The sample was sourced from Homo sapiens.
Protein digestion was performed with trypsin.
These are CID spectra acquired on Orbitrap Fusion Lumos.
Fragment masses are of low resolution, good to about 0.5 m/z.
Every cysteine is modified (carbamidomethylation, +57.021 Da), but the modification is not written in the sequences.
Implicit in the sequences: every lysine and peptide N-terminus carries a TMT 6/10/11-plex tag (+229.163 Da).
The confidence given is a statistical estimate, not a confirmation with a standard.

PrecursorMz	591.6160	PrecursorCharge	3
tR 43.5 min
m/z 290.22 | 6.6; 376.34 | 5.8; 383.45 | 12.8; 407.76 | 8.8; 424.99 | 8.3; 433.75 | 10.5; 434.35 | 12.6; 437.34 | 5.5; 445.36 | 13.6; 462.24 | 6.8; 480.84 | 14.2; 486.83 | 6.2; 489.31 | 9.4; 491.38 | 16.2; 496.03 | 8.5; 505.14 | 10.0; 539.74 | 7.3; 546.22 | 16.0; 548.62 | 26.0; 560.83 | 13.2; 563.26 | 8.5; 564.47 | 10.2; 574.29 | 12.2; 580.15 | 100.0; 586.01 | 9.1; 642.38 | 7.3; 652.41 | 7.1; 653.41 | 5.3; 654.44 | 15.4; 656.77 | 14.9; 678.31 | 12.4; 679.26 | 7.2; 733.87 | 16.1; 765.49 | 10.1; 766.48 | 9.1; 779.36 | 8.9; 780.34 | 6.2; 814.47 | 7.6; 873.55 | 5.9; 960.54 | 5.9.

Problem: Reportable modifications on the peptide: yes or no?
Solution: Yes, list oxidation on M2.

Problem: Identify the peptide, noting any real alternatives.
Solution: QM(+15.99)FLTQTDTGDDR
Probability correct: 0.99

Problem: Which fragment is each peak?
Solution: 290.22 = y2 | 462.24 = y4 | 563.26 = y5 | 678.31 = y6 | 779.36 = y7 | 652.41 = b3 | 765.49 = b4 | 383.45 = b4²⁺ | 548.62 = b7²⁺ | 656.77 = b9²⁺ | 546.22 = y5-NH3 | 445.36 = y8-H2O²⁺ | 505.14 = y9²⁺ or b2 | 586.01 = parent-H2O³⁺ | 679.26 = y6 13C

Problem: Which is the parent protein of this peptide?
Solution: DNA-dependent protein kinase catalytic subunit (PRKDC, P78527), residues 394 to 406.

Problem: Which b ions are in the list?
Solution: b3, b4, b7 and b9.

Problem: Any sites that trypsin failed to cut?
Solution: No site was missed.

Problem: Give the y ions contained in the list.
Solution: y2, y4, y5, y6 and y7.